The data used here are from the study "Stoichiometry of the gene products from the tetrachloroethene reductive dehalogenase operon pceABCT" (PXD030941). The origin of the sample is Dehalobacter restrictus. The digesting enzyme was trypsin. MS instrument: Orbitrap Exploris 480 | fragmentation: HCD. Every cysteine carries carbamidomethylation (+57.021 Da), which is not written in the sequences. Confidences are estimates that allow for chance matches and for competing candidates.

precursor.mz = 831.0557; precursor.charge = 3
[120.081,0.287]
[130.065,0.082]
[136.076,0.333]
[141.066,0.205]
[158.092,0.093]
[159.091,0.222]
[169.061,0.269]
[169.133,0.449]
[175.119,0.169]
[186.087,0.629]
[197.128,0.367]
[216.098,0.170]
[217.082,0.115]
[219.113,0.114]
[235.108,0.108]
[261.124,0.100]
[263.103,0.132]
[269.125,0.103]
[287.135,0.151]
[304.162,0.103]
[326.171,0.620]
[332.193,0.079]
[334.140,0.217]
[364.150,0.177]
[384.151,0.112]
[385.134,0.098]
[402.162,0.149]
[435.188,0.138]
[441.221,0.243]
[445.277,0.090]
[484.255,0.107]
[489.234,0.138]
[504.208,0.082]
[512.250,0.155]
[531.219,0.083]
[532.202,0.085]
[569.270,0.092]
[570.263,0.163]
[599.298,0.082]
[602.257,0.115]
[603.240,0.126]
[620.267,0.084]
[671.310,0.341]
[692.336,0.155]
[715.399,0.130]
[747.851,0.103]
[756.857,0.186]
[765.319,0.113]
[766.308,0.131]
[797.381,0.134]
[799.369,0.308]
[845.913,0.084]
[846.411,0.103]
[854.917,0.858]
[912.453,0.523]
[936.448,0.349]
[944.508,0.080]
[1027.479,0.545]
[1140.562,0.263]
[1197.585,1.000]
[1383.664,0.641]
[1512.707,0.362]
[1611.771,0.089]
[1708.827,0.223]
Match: ANTDFAYPVEWGLDLQTEHER
Match confidence: 99%
Elemental formula: C111H159N29O37
Theoretical neutral mass: 2490.1452 Da
Error: +0.0 ppm
Matched intensity: 94%
Source protein: Asparagine--tRNA ligase (asnS, A0A857DM13)
Protein positions: 320-340
Species: Dehalobacter restrictus
Precursor neutral mass: 2490.145 Da
Explained peaks: y10 1197.585 | y14²⁺ 854.917 | y11 1383.664 | b2 186.087 | PVE internal 326.171 | y8 1027.479 | y7 912.453 | PV-CO internal 169.133 | PV internal 197.128 | y12 1512.707 | y15²⁺ 936.448 | y5 671.310 | imm(Y) 136.076 | y6 799.369 | imm(F) 120.081 | b2-NH3 169.061 | y9 1140.562 | y3 441.221 | y14 1708.827 | imm(W) 159.091 | DFA internal 334.140 | y12²⁺ 756.857 | TDF internal 364.150 | NT internal 216.098 | y1 175.119 | y4 570.263 | PVEW internal 512.250 | y11²⁺ 692.336 | b3 287.135 | b4 402.162 | TDFA internal 435.188 | YPVE internal 489.234 | y13-H2O²⁺ 797.381 | DF internal 263.103 | b7-NH3 766.308 | b6-NH3 603.240 | TD internal 217.082 | b6-H2O 602.257 | FA internal 219.113 | b7-H2O 765.319 | b4-H2O 384.151 | AY internal 235.108 | y12-H2O²⁺ 747.851 | y2 304.162 | y14-NH3²⁺ 846.411 | b3-H2O 269.125 | YP internal 261.124 | b4-NH3 385.134 | a2 158.092 | PVEWG internal 569.270 | y13 1611.771 | b5-NH3 532.202 | y14-H2O²⁺ 845.913 | b6 620.267 | b5-H2O 531.219 | y10²⁺ 599.298